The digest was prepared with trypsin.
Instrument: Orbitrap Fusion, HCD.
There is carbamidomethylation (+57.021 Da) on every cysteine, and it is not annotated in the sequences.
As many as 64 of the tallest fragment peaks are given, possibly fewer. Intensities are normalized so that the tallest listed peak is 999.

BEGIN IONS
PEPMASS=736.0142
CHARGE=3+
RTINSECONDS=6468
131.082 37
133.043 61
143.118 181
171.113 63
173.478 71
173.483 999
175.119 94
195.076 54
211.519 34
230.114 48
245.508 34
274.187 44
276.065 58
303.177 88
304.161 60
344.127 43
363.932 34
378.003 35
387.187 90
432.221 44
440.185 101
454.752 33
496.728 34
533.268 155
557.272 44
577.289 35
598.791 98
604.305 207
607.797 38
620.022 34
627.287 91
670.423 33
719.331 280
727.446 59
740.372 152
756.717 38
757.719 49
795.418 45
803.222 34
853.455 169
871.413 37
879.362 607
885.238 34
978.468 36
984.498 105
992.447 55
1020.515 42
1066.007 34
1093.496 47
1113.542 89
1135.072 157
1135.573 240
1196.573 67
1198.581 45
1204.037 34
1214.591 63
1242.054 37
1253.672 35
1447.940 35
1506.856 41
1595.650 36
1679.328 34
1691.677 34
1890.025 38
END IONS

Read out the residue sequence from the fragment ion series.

For the precursor at m/z 736.0142 in charge state 3+, the neutral mass is 2205.021 Da.

y ladder from the C-terminus, baseline water + proton = 19.018:
y1 175.119: +156.101 = R
y2 304.161: +129.042 = E
y3 432.221: +128.060 = Q
y4 533.268: +101.047 = T
y5 604.305: +71.037 = A
y6 719.331: +115.026 = D
y7 879.362: +160.031 = C(+57.02)
y8 992.447: +113.085 = L/I
y9 1093.496: +101.049 = T
From the final y ion to the whole peptide (MH+): 1112.53 = unidentified residues

b series (read from the N-terminus; start 1.007, a proton):
b? 627.287: +626.280 = unidentified residues
b? 740.372: +113.085 = L/I
b? 853.455: +113.083 = L/I
b? 984.498: +131.043 = M
b? 1113.542: +129.044 = E
b? 1214.591: +101.049 = T

Reading, N- to C-terminus: [626.280 Da]LLMETLCDATQER (unresolved stretches are given as masses). L stands for leucine or isoleucine, which have the same mass.

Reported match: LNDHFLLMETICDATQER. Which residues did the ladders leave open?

- LNDHF: calculated 626.281, observed 626.280
Its calculated mass is 2205.019 Da, and the precursor gives 2205.021.

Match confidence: secure, 99%
Explained peaks:
y1	175.119
y2	304.161
y3	432.221
y4	533.268
y5	604.305
y6	719.331
y7	879.362
y7++	440.185
y8	992.447
y8++	496.728
y9	1093.496
b5	627.287
b6	740.372
b7	853.455
b8	984.498
b9	1113.542
b9++	557.272
b10	1214.591
b10++	607.797
b10-H2O	1196.573
b10-H2O++	598.791
int TQ	230.114
int CD	276.065
imm(C(cam))	133.043